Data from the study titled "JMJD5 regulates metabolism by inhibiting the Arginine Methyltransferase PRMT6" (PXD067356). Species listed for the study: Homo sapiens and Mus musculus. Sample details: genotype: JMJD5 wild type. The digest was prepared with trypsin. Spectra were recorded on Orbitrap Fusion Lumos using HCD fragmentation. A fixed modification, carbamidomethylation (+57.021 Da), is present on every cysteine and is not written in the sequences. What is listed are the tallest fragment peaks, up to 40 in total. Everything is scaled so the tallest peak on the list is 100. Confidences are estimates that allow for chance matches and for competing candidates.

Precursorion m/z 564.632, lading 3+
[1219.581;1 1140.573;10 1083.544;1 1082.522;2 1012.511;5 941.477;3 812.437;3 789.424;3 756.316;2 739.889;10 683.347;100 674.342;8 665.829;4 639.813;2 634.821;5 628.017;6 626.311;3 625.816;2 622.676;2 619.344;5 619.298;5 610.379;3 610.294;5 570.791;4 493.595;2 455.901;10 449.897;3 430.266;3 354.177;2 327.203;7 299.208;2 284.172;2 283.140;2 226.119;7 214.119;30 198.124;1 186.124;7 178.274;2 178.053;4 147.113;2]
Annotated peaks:
147.113 → y1
186.124 → a2
198.124 → int. PQ-28
214.119 → b2
226.119 → int. PQ
283.140 → int. PQG
284.172 → y2
299.208 → a3
327.203 → b3
354.177 → int. PQGA
455.901 → y13(3+)
493.595 → y14(3+)
570.791 → y11(2+)
610.379 → y5
625.816 → y12-18(2+)
626.311 → y12-17(2+)
634.821 → y12(2+)
639.813 → b13-17(2+)
674.342 → y13-18(2+)
683.347 → y13(2+)
739.889 → y14(2+)
789.424 → y15(2+)
812.437 → y7
941.477 → y8
1012.511 → y9
1140.573 → y11
Matches:
#1 [Carbamyl]-AVIPQGAAESDGRIHK 0.85
#2 other 0.15
Modifications: carbamylation on the N-terminus | Monoisotopic mass: 1690.8751 Da | Matched intensity: 84% | Bonds covered: 11 of 15 | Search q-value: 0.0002 | Species: Homo sapiens | Residues the ladder does not order: G6-A7, S10-D11, G12-I14